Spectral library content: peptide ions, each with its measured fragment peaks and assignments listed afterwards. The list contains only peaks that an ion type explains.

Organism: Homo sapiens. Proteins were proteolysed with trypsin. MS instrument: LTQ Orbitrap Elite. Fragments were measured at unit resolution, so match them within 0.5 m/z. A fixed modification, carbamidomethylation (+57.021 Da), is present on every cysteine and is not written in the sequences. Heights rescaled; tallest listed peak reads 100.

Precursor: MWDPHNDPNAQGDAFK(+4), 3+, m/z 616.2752
    [290.08, 9] [a2]
    [318.08, 10] [b2]
    [433.17, 19] [b3]
    [448.82, 8] [b7²⁺]
    [472.39, 7] [y13³⁺]
    [476.25, 15] [y9²⁺]
    [541.40, 6] [y5]
    [554.36, 7] [b9²⁺]
    [589.99, 7] [b10²⁺]
    [659.43, 15] [y12²⁺]
    [708.02, 100] [y13²⁺]
    [740.55, 13] [y7]
    [765.53, 47] [y14²⁺]
    [858.58, 47] [y15²⁺]
    [896.45, 8] [b7]
    [951.60, 8] [y9]
Confidence in the match: confident